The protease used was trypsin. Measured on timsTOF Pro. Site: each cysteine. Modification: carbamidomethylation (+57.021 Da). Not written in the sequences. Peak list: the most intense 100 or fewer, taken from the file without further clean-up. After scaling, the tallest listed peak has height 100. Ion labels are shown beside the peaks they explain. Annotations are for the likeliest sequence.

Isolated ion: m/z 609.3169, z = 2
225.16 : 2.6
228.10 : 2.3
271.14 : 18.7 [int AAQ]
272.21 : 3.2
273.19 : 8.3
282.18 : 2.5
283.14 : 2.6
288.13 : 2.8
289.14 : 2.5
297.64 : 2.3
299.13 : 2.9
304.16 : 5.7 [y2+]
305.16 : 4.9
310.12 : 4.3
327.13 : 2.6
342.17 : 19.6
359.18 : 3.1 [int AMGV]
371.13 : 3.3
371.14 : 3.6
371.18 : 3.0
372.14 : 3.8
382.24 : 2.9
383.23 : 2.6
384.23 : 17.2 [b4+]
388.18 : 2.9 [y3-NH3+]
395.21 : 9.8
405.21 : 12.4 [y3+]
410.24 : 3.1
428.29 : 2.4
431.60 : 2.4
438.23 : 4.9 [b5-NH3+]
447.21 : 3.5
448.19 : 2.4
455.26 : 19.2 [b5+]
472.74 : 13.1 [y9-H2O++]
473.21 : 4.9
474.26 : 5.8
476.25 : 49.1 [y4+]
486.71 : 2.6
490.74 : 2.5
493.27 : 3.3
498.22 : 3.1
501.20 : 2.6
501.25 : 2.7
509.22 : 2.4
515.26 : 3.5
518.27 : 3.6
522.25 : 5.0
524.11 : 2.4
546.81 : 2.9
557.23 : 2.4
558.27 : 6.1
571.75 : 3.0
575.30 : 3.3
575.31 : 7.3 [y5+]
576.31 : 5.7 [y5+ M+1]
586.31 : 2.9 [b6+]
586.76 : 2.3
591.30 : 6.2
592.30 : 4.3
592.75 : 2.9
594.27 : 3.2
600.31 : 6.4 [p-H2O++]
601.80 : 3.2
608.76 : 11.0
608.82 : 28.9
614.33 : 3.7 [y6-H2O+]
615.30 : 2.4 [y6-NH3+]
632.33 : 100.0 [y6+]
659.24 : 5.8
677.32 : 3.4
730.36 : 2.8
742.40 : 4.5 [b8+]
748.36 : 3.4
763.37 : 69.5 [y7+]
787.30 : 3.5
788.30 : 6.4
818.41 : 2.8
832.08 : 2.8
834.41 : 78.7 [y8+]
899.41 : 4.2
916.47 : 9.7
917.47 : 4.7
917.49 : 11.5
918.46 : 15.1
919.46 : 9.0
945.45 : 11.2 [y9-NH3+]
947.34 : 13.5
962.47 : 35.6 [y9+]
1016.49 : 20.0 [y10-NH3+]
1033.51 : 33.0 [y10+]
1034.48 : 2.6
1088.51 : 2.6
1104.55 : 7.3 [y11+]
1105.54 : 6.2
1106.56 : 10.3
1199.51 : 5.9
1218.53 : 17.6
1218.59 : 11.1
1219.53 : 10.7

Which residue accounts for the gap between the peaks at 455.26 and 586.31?
The gap comes to 131.05. The residue that fits is methionine (M), residue mass 131.04.

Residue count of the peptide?
Residue count: 12.

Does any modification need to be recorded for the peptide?
No, none to report.

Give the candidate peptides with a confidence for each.
IAAQAMGVATER - 99%

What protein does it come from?
Cytoplasmic protein (CCNA_03433, A0A0H3CD31), residues 218 to 229.

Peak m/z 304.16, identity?
Assignment for m/z 304.16: y2+, i.e. the last 2 residues (ER), charge 1+.

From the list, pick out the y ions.
y2, y3, y4, y5, y6, y7, y8, y9, y10 and y11.

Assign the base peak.
You are looking at y6+ at m/z 632.33, which corresponds to the last 6 residues (GVATER), charge 1+.